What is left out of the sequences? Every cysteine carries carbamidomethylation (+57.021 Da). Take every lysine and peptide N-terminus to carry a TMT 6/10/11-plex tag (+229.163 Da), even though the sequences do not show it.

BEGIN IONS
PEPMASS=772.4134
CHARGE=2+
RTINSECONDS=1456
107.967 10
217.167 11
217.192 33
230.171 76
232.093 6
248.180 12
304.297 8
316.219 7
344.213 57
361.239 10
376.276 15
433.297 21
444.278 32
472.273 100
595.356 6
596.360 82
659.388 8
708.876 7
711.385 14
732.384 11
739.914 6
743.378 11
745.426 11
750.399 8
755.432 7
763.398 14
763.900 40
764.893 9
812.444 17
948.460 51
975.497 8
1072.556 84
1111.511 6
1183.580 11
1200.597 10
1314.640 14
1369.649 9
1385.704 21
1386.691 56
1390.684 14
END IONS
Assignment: NQPYTDYGK
Confidence in the match: 99%
Matched intensity: 70% | Bond coverage: 8 of 8 | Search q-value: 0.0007 | Precursor neutral mass: 1542.812 Da | Peptide ends: one end was not made by the enzyme | Order not shown by the fragments: none
Ion assignments:
230.171 whole tag
316.219 a1
344.213 b1
376.276 y1
433.297 y2
444.278 a2
472.273 b2
596.360 y3
711.385 y4
732.384 b4
763.398 precursor-H2O++
763.900 precursor-NH3++
812.444 y5
948.460 b6
975.497 y6
1072.556 y7
1111.511 b7
1183.580 y8-NH3
1200.597 y8

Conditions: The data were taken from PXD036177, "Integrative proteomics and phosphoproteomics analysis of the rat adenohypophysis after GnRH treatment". The sample is from Rattus norvegicus. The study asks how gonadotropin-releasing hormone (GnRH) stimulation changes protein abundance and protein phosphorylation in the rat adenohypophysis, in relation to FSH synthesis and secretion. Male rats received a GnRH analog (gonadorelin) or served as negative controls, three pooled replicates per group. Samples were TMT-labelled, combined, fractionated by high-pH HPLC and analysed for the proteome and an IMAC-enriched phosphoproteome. enzyme=trypsin. MS2 spectra: HCD, acquired on Q Exactive HF.